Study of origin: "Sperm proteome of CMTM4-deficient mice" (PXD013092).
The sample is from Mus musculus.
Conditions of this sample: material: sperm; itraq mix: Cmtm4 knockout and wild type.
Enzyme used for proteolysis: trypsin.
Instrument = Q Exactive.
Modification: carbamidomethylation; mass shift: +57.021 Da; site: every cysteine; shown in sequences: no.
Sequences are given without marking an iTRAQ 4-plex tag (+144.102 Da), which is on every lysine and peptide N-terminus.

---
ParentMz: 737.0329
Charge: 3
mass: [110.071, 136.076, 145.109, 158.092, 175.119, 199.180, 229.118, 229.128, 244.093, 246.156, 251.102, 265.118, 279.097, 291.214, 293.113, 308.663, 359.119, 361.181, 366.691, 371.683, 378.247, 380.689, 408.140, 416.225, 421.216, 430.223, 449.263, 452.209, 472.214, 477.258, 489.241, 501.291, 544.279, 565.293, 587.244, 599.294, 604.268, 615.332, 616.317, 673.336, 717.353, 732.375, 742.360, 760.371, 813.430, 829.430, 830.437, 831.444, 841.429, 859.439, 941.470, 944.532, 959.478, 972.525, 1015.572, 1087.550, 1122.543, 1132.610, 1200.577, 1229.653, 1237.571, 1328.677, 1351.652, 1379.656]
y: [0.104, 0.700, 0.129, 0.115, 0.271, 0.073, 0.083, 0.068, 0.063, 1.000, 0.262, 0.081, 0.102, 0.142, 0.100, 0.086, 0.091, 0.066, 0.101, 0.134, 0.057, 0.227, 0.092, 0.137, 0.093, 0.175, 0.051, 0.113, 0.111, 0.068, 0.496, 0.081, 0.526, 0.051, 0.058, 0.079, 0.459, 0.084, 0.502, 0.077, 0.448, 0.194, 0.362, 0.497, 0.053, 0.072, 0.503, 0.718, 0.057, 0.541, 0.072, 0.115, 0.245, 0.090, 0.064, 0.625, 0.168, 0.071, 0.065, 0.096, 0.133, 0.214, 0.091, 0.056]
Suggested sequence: RAEDGSVIDYELIDQDAR, 0.99
Monoisotopic mass: 2208.0780 Da | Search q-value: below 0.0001 | Species: Mus musculus | Observed mass: 2208.077 Da | Order taken from the database: R1-E3
Annotated peaks: 136.076 -> imm Y; 145.109 -> tag ion; 158.092 -> y1-NH3; 175.119 -> y1; 229.118 -> int ID; 229.128 -> y2-NH3; 244.093 -> int DQ; 246.156 -> y2; 251.102 -> int DY-CO; 265.118 -> int YE-CO; 279.097 -> int DY; 293.113 -> int YE; 308.663 -> b4++; 359.119 -> int DQD; 361.181 -> y3; 371.683 -> b6-H2O++; 380.689 -> b6++; 408.140 -> int DYE; 421.216 -> b7-H2O++; 430.223 -> b7++; 472.214 -> y4-NH3; 489.241 -> y4; 501.291 -> b3; 544.279 -> b9++; 587.244 -> y5-NH3; 599.294 -> b4-NH3; 604.268 -> y5; 616.317 -> b4; 673.336 -> b5; 717.353 -> y6; 732.375 -> a6; 742.360 -> b6-H2O; 760.371 -> b6; 830.437 -> y7; 831.444 -> a7; 841.429 -> b7-H2O; 859.439 -> b7; 941.470 -> y8-H2O; 944.532 -> a8; 959.478 -> y8; 972.525 -> b8; 1087.550 -> b9; 1122.543 -> y9; 1237.571 -> y10; 1379.656 -> b11